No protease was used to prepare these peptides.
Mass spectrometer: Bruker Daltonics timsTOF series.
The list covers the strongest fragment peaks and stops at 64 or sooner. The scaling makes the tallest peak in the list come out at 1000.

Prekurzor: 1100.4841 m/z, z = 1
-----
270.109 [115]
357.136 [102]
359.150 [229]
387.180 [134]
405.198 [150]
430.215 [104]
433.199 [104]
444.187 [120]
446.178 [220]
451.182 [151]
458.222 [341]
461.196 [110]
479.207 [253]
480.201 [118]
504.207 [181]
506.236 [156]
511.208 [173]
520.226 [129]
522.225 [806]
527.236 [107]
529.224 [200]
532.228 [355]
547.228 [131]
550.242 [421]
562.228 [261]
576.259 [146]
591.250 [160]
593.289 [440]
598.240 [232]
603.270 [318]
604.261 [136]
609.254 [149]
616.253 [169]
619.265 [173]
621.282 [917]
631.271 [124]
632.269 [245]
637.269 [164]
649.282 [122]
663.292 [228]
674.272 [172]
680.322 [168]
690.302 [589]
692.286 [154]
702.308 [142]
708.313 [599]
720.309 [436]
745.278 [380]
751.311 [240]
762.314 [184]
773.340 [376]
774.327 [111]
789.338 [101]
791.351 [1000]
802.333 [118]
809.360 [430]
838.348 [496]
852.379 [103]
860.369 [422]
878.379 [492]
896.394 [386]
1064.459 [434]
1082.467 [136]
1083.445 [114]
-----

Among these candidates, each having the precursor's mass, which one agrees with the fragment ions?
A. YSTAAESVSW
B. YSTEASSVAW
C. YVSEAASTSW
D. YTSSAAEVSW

C
Matched b and y fragment ions: 2 for A, 1 for B, 9 for C and 3 for D.

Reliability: high
Labelled peaks: 359.150 internal-SEAA | 387.180 internal-VSEA | 479.207 b4 | 480.201 y4 | 532.228 b5-H2O | 550.242 b5 | 593.289 a6 | 603.270 b6-H2O | 604.261 y6-H2O | 621.282 b6 | 680.322 a7 | 690.302 b7-H2O | 708.313 b7 | 751.311 y7 | 791.351 b8-H2O | 809.360 b8 | 838.348 y8 | 878.379 b9-H2O | 896.394 b9 | 1082.467 precursor-H2O | 1083.445 precursor-NH3